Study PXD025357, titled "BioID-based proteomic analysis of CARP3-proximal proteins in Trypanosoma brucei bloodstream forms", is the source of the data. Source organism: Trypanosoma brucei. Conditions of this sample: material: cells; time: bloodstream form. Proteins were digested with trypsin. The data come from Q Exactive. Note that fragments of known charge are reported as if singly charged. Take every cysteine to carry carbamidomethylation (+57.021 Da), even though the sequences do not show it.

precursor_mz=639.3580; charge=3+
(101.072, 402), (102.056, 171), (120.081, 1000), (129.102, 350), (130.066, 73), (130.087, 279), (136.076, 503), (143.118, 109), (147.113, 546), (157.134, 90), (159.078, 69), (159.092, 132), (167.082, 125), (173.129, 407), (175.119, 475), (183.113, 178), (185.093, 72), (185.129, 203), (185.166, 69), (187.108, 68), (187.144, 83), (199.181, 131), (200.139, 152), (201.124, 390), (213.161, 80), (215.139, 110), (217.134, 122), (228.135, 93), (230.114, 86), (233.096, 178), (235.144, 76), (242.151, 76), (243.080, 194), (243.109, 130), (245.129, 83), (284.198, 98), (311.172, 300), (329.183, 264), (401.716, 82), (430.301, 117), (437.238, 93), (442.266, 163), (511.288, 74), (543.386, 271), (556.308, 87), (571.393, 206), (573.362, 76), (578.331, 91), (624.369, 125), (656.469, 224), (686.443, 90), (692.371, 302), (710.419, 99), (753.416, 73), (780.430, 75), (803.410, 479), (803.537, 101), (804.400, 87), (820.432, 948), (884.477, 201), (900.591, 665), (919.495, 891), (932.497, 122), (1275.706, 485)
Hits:
* VTQLSIQNLVQNFGNIK	confident, 99%
Calculated mass: 1915.0527 Da
From protein: RNA-binding protein, putative (Tb09.211.0560, Q38EA2)
Species: Trypanosoma brucei
Peptide ends: one end was not made by the enzyme
Order not shown by the fragments: V1-T2, S5-N8, F13-I16
Interpreted peaks:
101.07 → imm(Q)
120.08 → imm(F)
129.10 → y1-H2O
130.09 → y1-NH3
147.11 → y1
173.13 → a2
183.11 → b2-H2O
185.17 → int LV-CO
200.14 → int NL-CO
201.12 → b2
213.16 → int LV
228.14 → int NL
230.11 → int TQ
242.15 → int QL
243.11 → int QN
311.17 → b3-H2O
329.18 → b3
442.27 → b4
511.29 → b5-H2O
578.33 → y5
624.37 → b6-H2O
692.37 → y6
753.42 → b7-NH3
803.41 → y7-NH3
820.43 → y7
884.48 → b8
919.50 → y8